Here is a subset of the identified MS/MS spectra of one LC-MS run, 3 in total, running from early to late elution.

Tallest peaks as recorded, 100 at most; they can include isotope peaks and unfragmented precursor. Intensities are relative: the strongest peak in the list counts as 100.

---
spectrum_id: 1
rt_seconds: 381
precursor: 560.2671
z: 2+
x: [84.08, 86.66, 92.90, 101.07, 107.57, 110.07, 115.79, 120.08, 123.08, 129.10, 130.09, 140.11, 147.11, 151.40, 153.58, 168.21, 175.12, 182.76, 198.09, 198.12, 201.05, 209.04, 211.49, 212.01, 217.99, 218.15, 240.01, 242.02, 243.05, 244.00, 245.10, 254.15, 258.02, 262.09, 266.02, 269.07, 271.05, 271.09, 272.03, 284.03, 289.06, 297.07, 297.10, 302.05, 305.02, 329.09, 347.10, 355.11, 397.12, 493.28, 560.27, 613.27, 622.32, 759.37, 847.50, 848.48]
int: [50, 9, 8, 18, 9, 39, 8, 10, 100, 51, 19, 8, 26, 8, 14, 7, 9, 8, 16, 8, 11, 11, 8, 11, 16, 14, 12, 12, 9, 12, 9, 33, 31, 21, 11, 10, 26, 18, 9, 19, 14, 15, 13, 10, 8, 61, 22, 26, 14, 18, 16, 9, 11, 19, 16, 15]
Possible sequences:
1. M[Oxidation]NVHEFQAK [0.99]
Calculated monoisotopic mass: 1118.5179 Da
Taxon: Nitrospira moscoviensis
Peak identities:
147.11	y1 +K
218.15	y2 +A
493.28	y4 +FQ
622.32	y5 +E
759.37	y6 +H
262.09	b2 +M[Oxidation]N
129.10	y1-H2O
130.09	y1-NH3
198.09	b2-CH4SO
560.27	precursor^2+
84.08	imm K-NH3
101.07	imm Q
110.07	imm H
120.08	imm F

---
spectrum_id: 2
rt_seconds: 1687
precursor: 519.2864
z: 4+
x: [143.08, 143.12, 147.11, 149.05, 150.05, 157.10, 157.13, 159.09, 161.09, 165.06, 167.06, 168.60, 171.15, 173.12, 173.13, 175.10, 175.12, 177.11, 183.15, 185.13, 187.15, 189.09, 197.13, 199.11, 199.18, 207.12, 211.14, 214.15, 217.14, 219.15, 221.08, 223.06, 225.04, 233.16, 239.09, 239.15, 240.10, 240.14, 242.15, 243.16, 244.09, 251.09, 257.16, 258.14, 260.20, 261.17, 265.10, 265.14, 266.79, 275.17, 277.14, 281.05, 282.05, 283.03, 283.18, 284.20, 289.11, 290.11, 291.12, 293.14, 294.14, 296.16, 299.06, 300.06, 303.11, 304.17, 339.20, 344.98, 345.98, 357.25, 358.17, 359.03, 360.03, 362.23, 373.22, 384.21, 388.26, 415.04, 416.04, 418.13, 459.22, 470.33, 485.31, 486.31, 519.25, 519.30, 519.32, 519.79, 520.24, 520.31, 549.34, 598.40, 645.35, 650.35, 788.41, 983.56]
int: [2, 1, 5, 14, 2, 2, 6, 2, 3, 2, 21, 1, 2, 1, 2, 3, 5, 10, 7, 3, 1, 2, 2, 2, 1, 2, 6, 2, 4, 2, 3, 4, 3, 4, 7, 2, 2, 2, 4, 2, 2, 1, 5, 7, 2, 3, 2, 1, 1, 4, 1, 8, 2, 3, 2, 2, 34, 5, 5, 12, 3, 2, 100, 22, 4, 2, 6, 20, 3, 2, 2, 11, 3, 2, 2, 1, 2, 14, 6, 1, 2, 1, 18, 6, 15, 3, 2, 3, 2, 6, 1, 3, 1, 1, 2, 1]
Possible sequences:
1. TSEEREKFLDQLLPLQK [0.90]
Calculated monoisotopic mass: 2073.1106 Da
Taxon: Nitrospira moscoviensis
Peak identities:
147.11	y1 +K
275.17	y2 +Q
388.26	y3 +L
485.31	y4 +P
243.16	y4^2+
598.40	y5 +L
189.09	b2 +TS
257.16	y2-H2O
258.14	y2-NH3
293.14	b5-H2O^2+
161.09	a2
486.31	y4 13C

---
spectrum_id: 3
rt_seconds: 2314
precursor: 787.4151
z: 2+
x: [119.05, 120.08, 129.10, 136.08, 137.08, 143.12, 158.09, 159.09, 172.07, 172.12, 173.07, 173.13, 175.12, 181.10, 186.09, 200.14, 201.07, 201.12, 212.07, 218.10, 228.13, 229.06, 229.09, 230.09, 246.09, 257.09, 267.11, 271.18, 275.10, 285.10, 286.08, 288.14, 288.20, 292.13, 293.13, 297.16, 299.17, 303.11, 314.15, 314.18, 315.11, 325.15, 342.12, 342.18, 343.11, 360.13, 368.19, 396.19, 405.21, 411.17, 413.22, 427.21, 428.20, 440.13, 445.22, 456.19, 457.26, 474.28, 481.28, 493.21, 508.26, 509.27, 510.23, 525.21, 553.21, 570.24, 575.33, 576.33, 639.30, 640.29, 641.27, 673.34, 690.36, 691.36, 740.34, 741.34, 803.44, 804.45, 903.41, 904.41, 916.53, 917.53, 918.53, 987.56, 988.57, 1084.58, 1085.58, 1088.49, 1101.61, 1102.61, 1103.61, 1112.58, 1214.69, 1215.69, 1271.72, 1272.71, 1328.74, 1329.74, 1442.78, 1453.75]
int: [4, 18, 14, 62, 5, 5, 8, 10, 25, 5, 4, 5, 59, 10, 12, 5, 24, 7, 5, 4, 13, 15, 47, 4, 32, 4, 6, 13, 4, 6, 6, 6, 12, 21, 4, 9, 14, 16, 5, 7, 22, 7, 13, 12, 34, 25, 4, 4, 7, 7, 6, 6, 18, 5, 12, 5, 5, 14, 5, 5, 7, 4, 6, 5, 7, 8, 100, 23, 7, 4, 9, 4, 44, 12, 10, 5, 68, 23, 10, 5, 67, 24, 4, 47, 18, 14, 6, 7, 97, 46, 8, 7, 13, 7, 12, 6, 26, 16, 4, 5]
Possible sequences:
1. MNGGINALLDTWIR [0.99]
Calculated monoisotopic mass: 1572.8082 Da
Peak identities:
175.12	y1 +R
288.20	y2 +I
474.28	y3 +W
575.33	y4 +T
690.36	y5 +D
803.44	y6 +L
916.53	y7 +L
987.56	y8 +A
1101.61	y9 +N
1214.69	y10 +I
1271.72	y11 +G
1328.74	y12 +G
1442.78	y13 +N
246.09	b2 +MN
303.11	b3 +G
360.13	b4 +G
158.09	y1-NH3
271.18	y2-NH3
457.26	y3-NH3
673.34	y5-NH3
1084.58	y9-NH3
229.06	b2-NH3
285.10	b3-H2O
286.08	b3-NH3
342.12	b4-H2O
343.11	b4-NH3
456.19	b5-NH3
570.24	b6-NH3
640.29	b7-H2O
641.27	b7-NH3
218.10	a2
172.07	int(NG)
186.09	int(NA)
200.14	int(IN-CO)
228.13	int(IN)
229.09	int(NGG)
288.14	int(TW)
299.17	int(INA)
342.18	int(NGGI)
159.09	imm W
173.07	int(NG) 13C
230.09	int(NGG) 13C
576.33	y4 13C
691.36	y5 13C
804.45	y6 13C
917.53	y7 13C
918.53	y7 13C2
988.57	y8 13C
1085.58	y9-NH3 13C
1102.61	y9 13C
1103.61	y9 13C2
1215.69	y10 13C
1272.71	y11 13C
1329.74	y12 13C

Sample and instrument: The sample was taken from Nitrospira moscoviensis. The sample: strain: M-1; genome: NZ_CP011801.1; material: cells; medium: NOB mineral salts medium with nitrite; setting: membrane bioreactor, steady state; extract: membrane protein fraction (DDM solubilised). Digestion was done with trypsin. The peptides were measured on Q Exactive.